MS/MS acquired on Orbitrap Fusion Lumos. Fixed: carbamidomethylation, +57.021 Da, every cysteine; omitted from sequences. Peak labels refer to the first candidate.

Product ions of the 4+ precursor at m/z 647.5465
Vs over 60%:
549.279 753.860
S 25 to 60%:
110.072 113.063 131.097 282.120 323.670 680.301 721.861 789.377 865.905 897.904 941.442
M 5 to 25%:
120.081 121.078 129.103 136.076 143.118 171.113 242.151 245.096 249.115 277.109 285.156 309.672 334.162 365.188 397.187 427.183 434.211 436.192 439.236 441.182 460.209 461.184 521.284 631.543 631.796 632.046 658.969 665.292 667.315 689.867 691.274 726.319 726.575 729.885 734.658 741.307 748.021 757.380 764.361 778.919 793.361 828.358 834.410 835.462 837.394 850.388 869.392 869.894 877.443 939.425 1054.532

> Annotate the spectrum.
{"110.072": "imm. H", "136.076": "imm. Y", "143.118": "internal-GL-CO", "171.113": "internal-GL", "245.096": "internal-PM(ox)", "282.120": "b3", "323.670": "b7^2", "397.187": "b8^2", "436.192": "b5", "521.284": "a6", "549.279": "b6", "631.543": "parent-CH4SO^4", "631.796": "parent-CH4SO^4 M+1", "632.046": "parent-CH4SO^4 M+2", "665.292": "y5", "680.301": "y17^3", "721.861": "y12-CH4SO^2", "753.860": "y12^2", "757.380": "y13-CH4SO^2", "764.361": "y6-CH4SO", "789.377": "y13^2", "793.361": "b8", "828.358": "y6", "837.394": "y14-CH4SO^2", "850.388": "b9", "865.905": "y15-CH4SO^2", "869.392": "y14^2", "869.894": "y14^2 M+1", "877.443": "y7-CH4SO", "897.904": "y15^2", "941.442": "y7", "1054.532": "y8"}

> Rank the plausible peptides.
{"SGHPGLPM(ox)GCAPM(ox)AHILYDEVM(ox)R": 0.99}

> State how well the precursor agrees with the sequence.
m/z calculated: 647.5445. Resulting error: +3.1 ppm.

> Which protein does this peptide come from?
Transketolase-1, chloroplastic (TKL-1, Q8RWV0), residues 101 to 123.

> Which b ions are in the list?
b3, b5, b6, b7, b8 and b9.

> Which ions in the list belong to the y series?
y5, y6, y7, y8, y12, y13, y14, y15 and y17.